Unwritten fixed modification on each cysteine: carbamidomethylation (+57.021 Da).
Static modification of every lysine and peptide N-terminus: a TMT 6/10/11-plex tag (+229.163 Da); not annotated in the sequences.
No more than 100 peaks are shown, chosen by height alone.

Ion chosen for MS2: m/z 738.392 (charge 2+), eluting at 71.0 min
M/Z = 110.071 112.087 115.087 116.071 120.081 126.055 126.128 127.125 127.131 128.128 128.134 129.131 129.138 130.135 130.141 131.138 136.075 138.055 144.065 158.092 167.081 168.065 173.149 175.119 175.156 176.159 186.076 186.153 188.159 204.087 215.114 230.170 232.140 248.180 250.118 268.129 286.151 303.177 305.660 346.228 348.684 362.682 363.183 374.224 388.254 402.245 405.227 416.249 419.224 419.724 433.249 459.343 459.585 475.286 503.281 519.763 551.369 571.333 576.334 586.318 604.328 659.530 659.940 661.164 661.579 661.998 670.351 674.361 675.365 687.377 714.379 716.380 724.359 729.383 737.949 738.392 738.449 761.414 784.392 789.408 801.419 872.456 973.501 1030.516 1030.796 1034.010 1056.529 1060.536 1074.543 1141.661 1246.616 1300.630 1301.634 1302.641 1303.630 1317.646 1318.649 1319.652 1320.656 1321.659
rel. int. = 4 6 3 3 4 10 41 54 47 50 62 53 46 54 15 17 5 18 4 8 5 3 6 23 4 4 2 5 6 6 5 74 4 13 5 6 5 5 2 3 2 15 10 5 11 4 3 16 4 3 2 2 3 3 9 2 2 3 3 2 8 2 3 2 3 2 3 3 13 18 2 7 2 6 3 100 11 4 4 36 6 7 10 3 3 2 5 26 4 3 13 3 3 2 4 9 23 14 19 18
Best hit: WSTANPSTVAGR - firm
Explained intensity: 72% | Cleavages seen: 10 of 11 | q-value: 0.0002 | Measured neutral mass: 1474.769 Da | Order not shown by the fragments: P6-S7
Fragment assignments: 175.119 y1, 232.140 y2, 303.177 y3, 402.245 y4, 687.377 y7, 801.419 y8, 872.456 y9, 1060.536 y11, 416.249 b1, 503.281 b2, 604.328 b3, 675.365 b4, 789.408 b5, 973.501 b7, 1074.543 b8, 158.092 y1-NH3, 215.114 y2-NH3, 286.151 y3-NH3, 670.351 y7-NH3, 784.392 y8-NH3, 586.318 b3-H2O, 1056.529 b8-H2O, 388.254 a1, 475.286 a2, 576.334 a3, 761.414 a5, 729.383 precursor-H2O(2+), 738.392 precursor(2+), 112.087 imm(R-NH3), 230.170 intact tag, 126.128 reporter, 127.125 reporter, 127.131 reporter, 128.128 reporter, 128.134 reporter, 129.131 reporter, 129.138 reporter, 130.135 reporter, 130.141 reporter, 131.138 reporter

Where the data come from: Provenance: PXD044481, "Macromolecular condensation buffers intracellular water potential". Organism: Mus musculus. Proteolytic enzyme: trypsin. MS/MS on Q Exactive, fragmentation by HCD.